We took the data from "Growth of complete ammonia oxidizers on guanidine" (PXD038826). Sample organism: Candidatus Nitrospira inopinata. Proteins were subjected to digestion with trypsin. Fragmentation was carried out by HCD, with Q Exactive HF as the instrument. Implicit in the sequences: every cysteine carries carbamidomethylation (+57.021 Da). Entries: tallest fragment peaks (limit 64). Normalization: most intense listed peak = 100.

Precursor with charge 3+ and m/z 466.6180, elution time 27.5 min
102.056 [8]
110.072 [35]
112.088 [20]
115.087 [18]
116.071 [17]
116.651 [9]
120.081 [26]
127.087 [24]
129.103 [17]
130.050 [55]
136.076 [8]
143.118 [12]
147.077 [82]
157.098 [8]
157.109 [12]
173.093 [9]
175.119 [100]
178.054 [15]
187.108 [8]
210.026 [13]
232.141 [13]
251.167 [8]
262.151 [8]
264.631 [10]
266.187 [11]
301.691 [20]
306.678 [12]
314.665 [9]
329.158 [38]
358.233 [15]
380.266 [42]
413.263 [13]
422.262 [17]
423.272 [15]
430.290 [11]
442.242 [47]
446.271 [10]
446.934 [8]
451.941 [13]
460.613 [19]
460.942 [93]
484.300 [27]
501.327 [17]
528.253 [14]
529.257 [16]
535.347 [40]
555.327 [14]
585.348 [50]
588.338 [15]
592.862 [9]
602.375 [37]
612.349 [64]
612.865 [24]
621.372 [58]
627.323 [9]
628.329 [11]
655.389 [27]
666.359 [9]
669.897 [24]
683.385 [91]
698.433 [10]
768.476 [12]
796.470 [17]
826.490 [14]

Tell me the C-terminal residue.
Arginine, symbol R.

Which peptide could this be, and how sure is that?
1. RGDLIGAITAVRR, 99%

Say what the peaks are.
[(112.088, "immonium R-NH3"), (157.109, "y1-H2O"), (173.093, "int TA"), (175.119, "y1"), (251.167, "y4^2+"), (301.691, "y5^2+"), (306.678, "b6^2+"), (329.158, "b3"), (358.233, "y6^2+"), (413.263, "y3-NH3"), (422.262, "y8^2+"), (430.290, "y3"), (442.242, "b4"), (460.613, "precursor-H2O^3+"), (460.942, "precursor-NH3^3+"), (484.300, "y4-NH3"), (501.327, "y4"), (535.347, "y10^2+"), (555.327, "b5"), (585.348, "y5-NH3"), (592.862, "y11^2+"), (602.375, "y5"), (612.349, "b6"), (621.372, "y12^2+"), (655.389, "a7"), (666.359, "b7-NH3"), (683.385, "b7"), (698.433, "y6-NH3"), (768.476, "a8"), (796.470, "b8"), (826.490, "y8-NH3")]